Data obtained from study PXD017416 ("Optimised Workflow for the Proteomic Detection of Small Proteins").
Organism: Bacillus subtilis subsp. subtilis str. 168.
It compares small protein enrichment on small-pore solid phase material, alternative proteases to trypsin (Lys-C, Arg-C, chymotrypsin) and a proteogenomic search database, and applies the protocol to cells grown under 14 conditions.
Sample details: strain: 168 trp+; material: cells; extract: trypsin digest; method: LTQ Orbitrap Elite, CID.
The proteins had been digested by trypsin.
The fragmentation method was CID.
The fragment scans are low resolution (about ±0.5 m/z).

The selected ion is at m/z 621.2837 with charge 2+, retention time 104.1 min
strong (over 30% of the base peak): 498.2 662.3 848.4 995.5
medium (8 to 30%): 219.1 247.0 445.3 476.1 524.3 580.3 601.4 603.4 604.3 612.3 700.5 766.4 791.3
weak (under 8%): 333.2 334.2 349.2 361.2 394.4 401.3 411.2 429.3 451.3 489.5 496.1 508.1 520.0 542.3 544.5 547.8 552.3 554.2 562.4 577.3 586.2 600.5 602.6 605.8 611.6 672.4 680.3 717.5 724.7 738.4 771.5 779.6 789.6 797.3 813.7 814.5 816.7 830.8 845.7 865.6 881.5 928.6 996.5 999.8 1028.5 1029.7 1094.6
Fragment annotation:
| m/z | ion |
|---|---|
| 361.2 | y3 +GER |
| 476.1 | y4 +N(+0.98) |
| 662.3 | y5 +W |
| 791.3 | y6 +E |
| 848.4 | y7 +G |
| 995.5 | y8 +F |
| 498.2 | y8²⁺ |
| 1094.6 | y9 +V |
| 547.8 | y9²⁺ |
| 247.0 | b2 +FV |
| 394.4 | b3 +F |
| 451.3 | b4 +G |
| 580.3 | b5 +E |
| 766.4 | b6 +W |
| 881.5 | b7 +N(+0.98) |
| 219.1 | a2 |
| 552.3 | a5 |
| 738.4 | a6 |
| 612.3 | p-H2O²⁺ |
| 996.5 | y8 13C |
ID: FVFGEWN(+0.98)GER
Probability correct: 99%
Molecular formula: C58H76N14O17 | Calculated mass: 1240.5513 Da | Bond coverage: 7 of 9 | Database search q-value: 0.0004 | From protein: Uncharacterized oxidoreductase YkpB (ykpB, O31717) | Location: 144-153 | Taxon: Bacillus subtilis | Precursor neutral mass: 1240.553 Da | Order taken from the database: G8-R10